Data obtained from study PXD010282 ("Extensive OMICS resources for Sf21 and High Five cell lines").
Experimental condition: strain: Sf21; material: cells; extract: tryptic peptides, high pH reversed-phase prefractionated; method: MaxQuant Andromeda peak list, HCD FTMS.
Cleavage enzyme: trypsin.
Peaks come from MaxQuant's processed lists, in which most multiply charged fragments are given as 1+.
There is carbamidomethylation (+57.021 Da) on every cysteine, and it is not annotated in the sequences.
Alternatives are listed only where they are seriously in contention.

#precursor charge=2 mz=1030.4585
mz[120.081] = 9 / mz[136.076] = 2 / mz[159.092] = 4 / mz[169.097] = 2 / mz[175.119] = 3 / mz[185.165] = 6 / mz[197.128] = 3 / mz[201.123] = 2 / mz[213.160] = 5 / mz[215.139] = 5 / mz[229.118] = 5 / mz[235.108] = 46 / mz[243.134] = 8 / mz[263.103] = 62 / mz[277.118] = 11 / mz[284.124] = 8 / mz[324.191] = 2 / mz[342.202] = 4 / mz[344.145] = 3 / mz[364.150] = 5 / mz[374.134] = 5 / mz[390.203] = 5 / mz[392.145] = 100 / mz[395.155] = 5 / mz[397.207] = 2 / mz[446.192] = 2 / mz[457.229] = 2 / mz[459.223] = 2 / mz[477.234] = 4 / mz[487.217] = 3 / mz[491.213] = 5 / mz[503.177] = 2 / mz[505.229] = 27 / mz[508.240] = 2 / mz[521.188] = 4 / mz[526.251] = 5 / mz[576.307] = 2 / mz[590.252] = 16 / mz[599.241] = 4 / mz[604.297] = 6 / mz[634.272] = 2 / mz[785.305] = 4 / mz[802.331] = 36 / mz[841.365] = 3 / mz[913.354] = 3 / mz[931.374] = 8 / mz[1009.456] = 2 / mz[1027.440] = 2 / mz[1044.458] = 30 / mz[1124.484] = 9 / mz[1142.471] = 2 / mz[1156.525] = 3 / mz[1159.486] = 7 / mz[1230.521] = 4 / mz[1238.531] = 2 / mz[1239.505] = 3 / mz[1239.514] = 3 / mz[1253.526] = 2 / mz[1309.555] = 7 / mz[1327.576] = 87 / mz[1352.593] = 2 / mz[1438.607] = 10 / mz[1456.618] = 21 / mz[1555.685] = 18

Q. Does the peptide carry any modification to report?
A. Nope.

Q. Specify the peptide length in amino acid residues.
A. It has 18 residues.

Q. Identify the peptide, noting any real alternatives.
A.
* DFEIVEPADLEPDRDDNA [high, 99%]

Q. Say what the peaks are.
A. {"b3": 392.15, "y12": 1327.58, "b2": 263.10, "a2": 235.11, "y7": 802.33, "y9": 1044.46, "b4": 505.23, "y13": 1456.62, "y14": 1555.69, "y5": 590.25, "int(FE)": 277.12, "y13-H2O": 1438.61, "immonium F": 120.08, "int(EI)": 243.13, "int(PAD)": 284.12, "y8": 931.37, "y10": 1159.49, "y12-H2O": 1309.56, "int(IV-CO)": 185.17, "b5": 604.30, "int(IV)": 213.16, "int(VE)": 229.12, "int(FEI)": 390.20, "int(EI-CO)": 215.14, "b3-H2O": 374.13, "int(PADLE)": 526.25, "a3": 364.15, "y11": 1230.52, "a4": 477.23, "int(EIV)": 342.20, "int(PDRDD)": 599.24, "y7-NH3": 785.31, "b4-H2O": 487.22, "int(EIV-H2O)": 324.19, "int(VEPA)": 397.21, "int(VE-CO)": 201.12, "int(PA)": 169.10, "y9-NH3": 1027.44}

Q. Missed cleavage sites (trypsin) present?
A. Yes, 1; the enzyme did not cut after R14.

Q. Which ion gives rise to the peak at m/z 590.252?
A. It is y5 at m/z 590.252: the last 5 residues (RDDNA), charge 1+.

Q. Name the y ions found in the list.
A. y5, y7, y8, y9, y10, y11, y12, y13 and y14.